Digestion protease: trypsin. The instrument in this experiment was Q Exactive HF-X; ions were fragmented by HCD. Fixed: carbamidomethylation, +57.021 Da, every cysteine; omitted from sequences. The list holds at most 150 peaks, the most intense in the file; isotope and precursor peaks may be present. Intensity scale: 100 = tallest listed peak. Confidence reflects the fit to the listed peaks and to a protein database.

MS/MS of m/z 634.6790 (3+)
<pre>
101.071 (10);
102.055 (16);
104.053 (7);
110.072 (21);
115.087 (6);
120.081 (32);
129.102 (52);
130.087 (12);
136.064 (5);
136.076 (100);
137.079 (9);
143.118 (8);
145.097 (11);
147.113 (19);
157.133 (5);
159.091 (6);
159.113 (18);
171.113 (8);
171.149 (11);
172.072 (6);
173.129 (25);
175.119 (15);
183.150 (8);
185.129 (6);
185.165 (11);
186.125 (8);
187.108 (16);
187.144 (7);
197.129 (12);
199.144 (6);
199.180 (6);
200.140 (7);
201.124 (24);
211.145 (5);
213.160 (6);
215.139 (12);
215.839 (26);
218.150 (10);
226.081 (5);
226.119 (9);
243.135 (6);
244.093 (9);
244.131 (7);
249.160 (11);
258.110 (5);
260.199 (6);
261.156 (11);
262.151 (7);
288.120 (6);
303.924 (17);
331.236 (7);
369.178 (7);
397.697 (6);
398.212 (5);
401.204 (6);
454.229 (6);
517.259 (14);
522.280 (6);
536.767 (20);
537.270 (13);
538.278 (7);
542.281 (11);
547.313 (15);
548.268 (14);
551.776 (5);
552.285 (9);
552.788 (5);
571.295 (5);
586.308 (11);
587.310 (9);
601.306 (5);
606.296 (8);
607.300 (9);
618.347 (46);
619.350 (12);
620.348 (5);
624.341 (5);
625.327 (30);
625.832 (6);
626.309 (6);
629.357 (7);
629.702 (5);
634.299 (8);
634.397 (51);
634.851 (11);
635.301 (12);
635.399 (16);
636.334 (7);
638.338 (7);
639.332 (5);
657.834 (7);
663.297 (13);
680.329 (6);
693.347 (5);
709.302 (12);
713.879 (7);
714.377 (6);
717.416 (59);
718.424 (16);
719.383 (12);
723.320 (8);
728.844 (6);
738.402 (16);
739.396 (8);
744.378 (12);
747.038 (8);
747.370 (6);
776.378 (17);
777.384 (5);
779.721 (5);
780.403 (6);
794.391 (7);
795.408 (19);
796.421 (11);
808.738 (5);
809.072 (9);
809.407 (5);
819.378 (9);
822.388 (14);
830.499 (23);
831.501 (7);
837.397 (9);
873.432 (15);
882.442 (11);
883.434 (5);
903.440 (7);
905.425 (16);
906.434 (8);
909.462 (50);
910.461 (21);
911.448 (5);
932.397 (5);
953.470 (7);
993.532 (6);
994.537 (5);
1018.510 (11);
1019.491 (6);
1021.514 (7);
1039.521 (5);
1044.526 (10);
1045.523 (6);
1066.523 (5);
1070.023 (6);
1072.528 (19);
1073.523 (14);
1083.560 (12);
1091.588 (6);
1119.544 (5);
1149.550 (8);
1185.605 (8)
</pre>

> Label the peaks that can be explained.
  147.113 y1
  218.150 y2
  331.236 y3
  547.313 y5
  618.347 y6
  717.416 y7
  830.499 y8
  738.402 b6
  795.408 b7
  398.212 b7^2
  909.462 b8
  1072.528 b9
  536.767 b9^2
  1185.605 b10
  129.102 y1-18
  130.087 y1-17
  200.140 y2-18
  201.124 y2-17
  607.300 b5-18
  1044.526 a9
  288.120 internal ASE
  401.204 internal ASEI
  102.055 immonium E
  120.081 immonium F
  136.076 immonium Y
  137.079 immonium Y iso1
  537.270 b9^2 iso1
  619.350 y6 iso1
  620.348 y6 iso2
  718.424 y7 iso1
  831.501 y8 iso1
  910.461 b8 iso1
  1045.523 a9 iso1
  1073.523 b9 iso1

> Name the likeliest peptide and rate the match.
RAFYSLGNYLVASEIAK (99%)